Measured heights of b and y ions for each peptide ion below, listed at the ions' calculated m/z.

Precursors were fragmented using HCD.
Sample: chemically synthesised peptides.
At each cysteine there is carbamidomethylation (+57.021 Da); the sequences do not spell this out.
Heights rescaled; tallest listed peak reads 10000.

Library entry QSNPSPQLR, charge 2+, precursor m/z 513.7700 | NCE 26
productMz = 175.119, y = 667, assignment = y1
productMz = 216.098, y = 2598, assignment = b2
productMz = 257.161, y = 143, assignment = y4^2
productMz = 288.203, y = 436, assignment = y2
productMz = 300.677, y = 49, assignment = y5^2
productMz = 330.141, y = 1265, assignment = b3
productMz = 349.203, y = 4639, assignment = y6^2
productMz = 406.225, y = 1235, assignment = y7^2
productMz = 416.262, y = 231, assignment = y3
productMz = 449.741, y = 42, assignment = y8^2
productMz = 513.314, y = 6396, assignment = y4
productMz = 600.346, y = 1815, assignment = y5
productMz = 697.399, y = 10000, assignment = y6
productMz = 811.442, y = 3381, assignment = y7
productMz = 852.421, y = 71, assignment = b8
productMz = 898.474, y = 887, assignment = y8

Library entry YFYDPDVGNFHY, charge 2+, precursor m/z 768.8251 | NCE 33
productMz = 182.081, y = 217, assignment = y1
productMz = 311.139, y = 5830, assignment = b2
productMz = 319.140, y = 3491, assignment = y2
productMz = 466.208, y = 1479, assignment = y3
productMz = 474.202, y = 891, assignment = b3
productMz = 474.714, y = 1783, assignment = y8^2
productMz = 580.251, y = 638, assignment = y4
productMz = 589.229, y = 379, assignment = b4
productMz = 637.273, y = 2766, assignment = y5
productMz = 736.341, y = 2861, assignment = y6
productMz = 851.368, y = 1030, assignment = y7
productMz = 900.377, y = 229, assignment = b7
productMz = 948.421, y = 10000, assignment = y8
productMz = 1063.448, y = 1918, assignment = y9
productMz = 1226.511, y = 1442, assignment = y10

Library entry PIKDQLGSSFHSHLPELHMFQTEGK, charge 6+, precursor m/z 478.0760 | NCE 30
productMz = 147.113, y = 6724, assignment = y1
productMz = 204.134, y = 10000, assignment = y2
productMz = 211.144, y = 4409, assignment = b2
productMz = 333.177, y = 1796, assignment = y3
productMz = 348.208, y = 953, assignment = b6^2
productMz = 434.225, y = 6992, assignment = y4
productMz = 439.548, y = 1417, assignment = y11^3
productMz = 477.243, y = 3789, assignment = y12^3
productMz = 478.909, y = 1589, assignment = b13^3
productMz = 562.283, y = 1300, assignment = y5
productMz = 591.969, y = 6187, assignment = b16^3
productMz = 629.664, y = 1409, assignment = b17^3
productMz = 649.330, y = 3049, assignment = b12^2
productMz = 658.819, y = 6343, assignment = y11^2
productMz = 675.350, y = 1815, assignment = b18^3
productMz = 709.352, y = 3672, assignment = y6
productMz = 717.860, y = 5391, assignment = b13^2
productMz = 774.402, y = 3657, assignment = b14^2
productMz = 840.392, y = 1698, assignment = y7
productMz = 887.436, y = 3359, assignment = b23^3
productMz = 887.450, y = 3359, assignment = b16^2
productMz = 943.992, y = 3022, assignment = b17^2

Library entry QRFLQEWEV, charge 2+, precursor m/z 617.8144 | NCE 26
productMz = 118.086, y = 1636, assignment = y1
productMz = 247.129, y = 1885, assignment = y2
productMz = 273.163, y = 905, assignment = b4^2
productMz = 285.167, y = 1121, assignment = b2
productMz = 494.754, y = 2275, assignment = b7^2
productMz = 545.319, y = 1398, assignment = b4
productMz = 559.275, y = 3899, assignment = b8^2
productMz = 673.378, y = 2386, assignment = b5
productMz = 802.421, y = 10000, assignment = b6
productMz = 988.500, y = 8735, assignment = b7
productMz = 1117.542, y = 3188, assignment = b8

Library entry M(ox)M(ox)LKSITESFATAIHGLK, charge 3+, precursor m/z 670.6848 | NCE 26
productMz = 147.113, y = 3035, assignment = y1
productMz = 260.197, y = 608, assignment = y2
productMz = 295.078, y = 1554, assignment = b2
productMz = 317.218, y = 1719, assignment = y3
productMz = 370.227, y = 1445, assignment = y7^2
productMz = 405.745, y = 2183, assignment = y8^2
productMz = 454.277, y = 2627, assignment = y4
productMz = 479.279, y = 1772, assignment = y9^2
productMz = 483.735, y = 713, assignment = b8^2
productMz = 522.795, y = 1438, assignment = y10^2
productMz = 527.251, y = 3508, assignment = b9^2
productMz = 536.257, y = 627, assignment = b4
productMz = 567.361, y = 1904, assignment = y5
productMz = 600.786, y = 2214, assignment = b10^2
productMz = 636.304, y = 2600, assignment = b11^2
productMz = 637.841, y = 557, assignment = y12^2
productMz = 638.398, y = 4834, assignment = y6
productMz = 686.828, y = 1013, assignment = b12^2
productMz = 694.383, y = 4353, assignment = y13^2
productMz = 736.373, y = 994, assignment = b6
productMz = 739.446, y = 9321, assignment = y7
productMz = 778.889, y = 798, assignment = b14^2
productMz = 801.946, y = 739, assignment = y15^2
productMz = 810.483, y = 10000, assignment = y8
productMz = 837.421, y = 1099, assignment = b7
productMz = 847.418, y = 2195, assignment = b15^2
productMz = 858.488, y = 998, assignment = y16^2
productMz = 875.929, y = 533, assignment = b16^2
productMz = 932.471, y = 2074, assignment = b17^2
productMz = 957.552, y = 2563, assignment = y9
productMz = 966.463, y = 1166, assignment = b8
productMz = 1044.584, y = 2186, assignment = y10
productMz = 1053.495, y = 2664, assignment = b9

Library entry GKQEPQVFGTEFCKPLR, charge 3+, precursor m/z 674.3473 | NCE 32
productMz = 175.119, y = 2786, assignment = y1
productMz = 186.124, y = 4883, assignment = b2
productMz = 288.203, y = 240, assignment = y2
productMz = 314.182, y = 2368, assignment = b3
productMz = 334.672, y = 634, assignment = b6^2
productMz = 337.194, y = 637, assignment = y5^2
productMz = 384.206, y = 326, assignment = b7^2
productMz = 385.256, y = 4993, assignment = y3
productMz = 410.729, y = 1433, assignment = y6^2
productMz = 443.225, y = 2898, assignment = b4
productMz = 475.250, y = 670, assignment = y7^2
productMz = 513.351, y = 2058, assignment = y4
productMz = 525.774, y = 611, assignment = y8^2
productMz = 536.775, y = 177, assignment = b10^2
productMz = 540.278, y = 196, assignment = b5
productMz = 554.284, y = 1609, assignment = y9^2
productMz = 601.296, y = 587, assignment = b11^2
productMz = 627.819, y = 3130, assignment = y10^2
productMz = 668.336, y = 2974, assignment = b6
productMz = 673.381, y = 3457, assignment = y5
productMz = 677.353, y = 1691, assignment = y11^2
productMz = 741.382, y = 1094, assignment = y12^2
productMz = 767.405, y = 1725, assignment = b7
productMz = 789.909, y = 10000, assignment = y13^2
productMz = 820.450, y = 4189, assignment = y6
productMz = 854.430, y = 1154, assignment = y14^2
productMz = 914.473, y = 534, assignment = b8
productMz = 918.459, y = 658, assignment = y15^2
productMz = 949.492, y = 2267, assignment = y7
productMz = 971.495, y = 561, assignment = b9
productMz = 1050.540, y = 1520, assignment = y8
productMz = 1072.542, y = 237, assignment = b10
productMz = 1107.562, y = 5684, assignment = y9
productMz = 1201.585, y = 342, assignment = b11
productMz = 1254.630, y = 4941, assignment = y10
productMz = 1353.698, y = 2084, assignment = y11
productMz = 1481.757, y = 281, assignment = y12
productMz = 1578.810, y = 321, assignment = y13

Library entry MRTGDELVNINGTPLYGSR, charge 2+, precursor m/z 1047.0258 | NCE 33
productMz = 175.119, y = 1633, assignment = y1
productMz = 262.151, y = 196, assignment = y2
productMz = 288.149, y = 1046, assignment = b2
productMz = 319.172, y = 944, assignment = y3
productMz = 389.197, y = 248, assignment = b3
productMz = 482.236, y = 836, assignment = y4
productMz = 561.245, y = 10000, assignment = b5
productMz = 690.288, y = 1709, assignment = b6
productMz = 692.373, y = 2465, assignment = y6
productMz = 701.343, y = 195, assignment = b13^2
productMz = 793.420, y = 287, assignment = y7
productMz = 803.372, y = 627, assignment = b7
productMz = 850.442, y = 1080, assignment = y8
productMz = 902.440, y = 1489, assignment = b8
productMz = 903.455, y = 275, assignment = y17^2
productMz = 964.485, y = 1777, assignment = y9
productMz = 981.506, y = 252, assignment = y18^2
productMz = 1016.483, y = 2046, assignment = b9
productMz = 1077.569, y = 1129, assignment = y10
productMz = 1129.567, y = 1052, assignment = b10
productMz = 1191.612, y = 2147, assignment = y11
productMz = 1243.610, y = 352, assignment = b11
productMz = 1290.680, y = 1443, assignment = y12
productMz = 1300.631, y = 293, assignment = b12
productMz = 1401.679, y = 1462, assignment = b13
productMz = 1403.764, y = 1631, assignment = y13
productMz = 1532.807, y = 3589, assignment = y14

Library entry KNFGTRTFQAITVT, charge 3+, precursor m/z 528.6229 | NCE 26
productMz = 120.066, y = 6733, assignment = y1
productMz = 219.134, y = 1433, assignment = y2
productMz = 243.145, y = 74, assignment = b2
productMz = 320.182, y = 238, assignment = y3
productMz = 476.754, y = 47, assignment = b8^2
productMz = 540.783, y = 880, assignment = b9^2
productMz = 576.301, y = 4219, assignment = b10^2
productMz = 632.844, y = 4277, assignment = b11^2
productMz = 683.367, y = 10000, assignment = b12^2
productMz = 732.902, y = 4231, assignment = b13^2
productMz = 805.432, y = 85, assignment = b7
productMz = 952.500, y = 72, assignment = b8
productMz = 1080.558, y = 98, assignment = b9
productMz = 1151.596, y = 130, assignment = b10

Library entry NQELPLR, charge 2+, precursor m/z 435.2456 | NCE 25
productMz = 175.119, y = 819, assignment = y1
productMz = 243.109, y = 3301, assignment = b2
productMz = 249.674, y = 65, assignment = y4^2
productMz = 288.203, y = 263, assignment = y2
productMz = 372.151, y = 1704, assignment = b3
productMz = 378.224, y = 382, assignment = y6^2
productMz = 385.256, y = 7886, assignment = y3
productMz = 485.235, y = 253, assignment = b4
productMz = 498.340, y = 6118, assignment = y4
productMz = 627.382, y = 10000, assignment = y5
productMz = 755.441, y = 269, assignment = y6

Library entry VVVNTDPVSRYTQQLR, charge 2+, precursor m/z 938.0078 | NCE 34
productMz = 175.119, y = 785, assignment = y1
productMz = 199.144, y = 812, assignment = b2
productMz = 288.203, y = 135, assignment = y2
productMz = 298.213, y = 112, assignment = b3
productMz = 412.255, y = 79, assignment = b4
productMz = 416.262, y = 98, assignment = y3
productMz = 526.286, y = 108, assignment = y8^2
productMz = 615.828, y = 555, assignment = b11^2
productMz = 624.346, y = 10000, assignment = y10^2
productMz = 628.330, y = 77, assignment = b6
productMz = 645.368, y = 168, assignment = y5
productMz = 681.860, y = 112, assignment = y11^2
productMz = 732.384, y = 89, assignment = y12^2
productMz = 789.405, y = 91, assignment = y13^2
productMz = 808.431, y = 351, assignment = y6
productMz = 838.939, y = 135, assignment = y14^2
productMz = 1230.648, y = 1088, assignment = b11
productMz = 1700.897, y = 161, assignment = b15

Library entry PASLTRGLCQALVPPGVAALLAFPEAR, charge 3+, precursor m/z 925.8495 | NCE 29
productMz = 169.097, y = 226, assignment = b2
productMz = 175.119, y = 221, assignment = y1
productMz = 246.156, y = 224, assignment = y2
productMz = 256.129, y = 119, assignment = b3
productMz = 472.251, y = 315, assignment = y4
productMz = 542.782, y = 742, assignment = b10^2
productMz = 578.301, y = 3765, assignment = b11^2
productMz = 619.320, y = 458, assignment = y5
productMz = 634.843, y = 1725, assignment = b12^2
productMz = 656.375, y = 299, assignment = y13^2
productMz = 683.383, y = 159, assignment = b7
productMz = 684.377, y = 632, assignment = b13^2
productMz = 690.357, y = 699, assignment = y6
productMz = 704.901, y = 10000, assignment = y14^2
productMz = 732.903, y = 211, assignment = b14^2
productMz = 796.468, y = 99, assignment = b8
productMz = 803.441, y = 438, assignment = y7
productMz = 916.525, y = 421, assignment = y8
productMz = 930.512, y = 99, assignment = b19^2
productMz = 956.498, y = 135, assignment = b9
productMz = 987.054, y = 139, assignment = b20^2
productMz = 987.562, y = 332, assignment = y9
productMz = 1058.599, y = 459, assignment = y10
productMz = 1084.557, y = 115, assignment = b10
productMz = 1155.594, y = 212, assignment = b11
productMz = 1214.689, y = 137, assignment = y12
productMz = 1268.678, y = 430, assignment = b12
productMz = 1311.742, y = 567, assignment = y13
productMz = 1339.744, y = 604, assignment = y26^2
productMz = 1367.746, y = 3474, assignment = b13
productMz = 1408.795, y = 3079, assignment = y14
productMz = 1507.863, y = 122, assignment = y15

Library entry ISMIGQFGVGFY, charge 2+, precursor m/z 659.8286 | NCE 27
productMz = 182.081, y = 10000, assignment = y1
productMz = 201.123, y = 597, assignment = b2
productMz = 329.150, y = 2305, assignment = y2
productMz = 332.164, y = 1615, assignment = b3
productMz = 386.171, y = 1440, assignment = y3
productMz = 445.248, y = 1033, assignment = b4
productMz = 485.239, y = 683, assignment = y4
productMz = 630.328, y = 1356, assignment = b6
productMz = 689.329, y = 2084, assignment = y6
productMz = 834.418, y = 946, assignment = b8
productMz = 874.409, y = 1197, assignment = y8
productMz = 933.486, y = 1223, assignment = b9
productMz = 990.508, y = 2786, assignment = b10
productMz = 1137.576, y = 1055, assignment = b11